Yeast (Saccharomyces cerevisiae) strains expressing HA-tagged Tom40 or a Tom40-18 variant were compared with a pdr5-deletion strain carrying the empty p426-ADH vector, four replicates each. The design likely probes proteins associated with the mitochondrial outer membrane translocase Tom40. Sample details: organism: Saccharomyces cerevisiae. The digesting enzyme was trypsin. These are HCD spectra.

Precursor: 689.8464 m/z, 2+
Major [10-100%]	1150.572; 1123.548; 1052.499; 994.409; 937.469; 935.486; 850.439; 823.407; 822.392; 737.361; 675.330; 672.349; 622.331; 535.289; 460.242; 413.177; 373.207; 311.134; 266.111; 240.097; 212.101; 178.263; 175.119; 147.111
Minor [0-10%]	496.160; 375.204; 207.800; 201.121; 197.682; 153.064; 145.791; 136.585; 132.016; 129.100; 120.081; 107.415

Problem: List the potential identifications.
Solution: LDNTLFSQSPEK - near certain

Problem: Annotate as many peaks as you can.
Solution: 120.081 immonium F, 129.100 y1-H2O, 147.111 y1, 201.121 a2, 373.207 y3, 460.242 y4, 675.330 y6, 822.392 y7, 935.486 y8, 1150.572 y10

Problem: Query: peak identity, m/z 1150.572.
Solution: That's y10 at m/z 1150.572, in other words the last 10 residues (NTLFSQSPEK), charge 1+.

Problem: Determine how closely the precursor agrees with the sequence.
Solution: Error +0.5 ppm vs. calculated m/z 689.8461.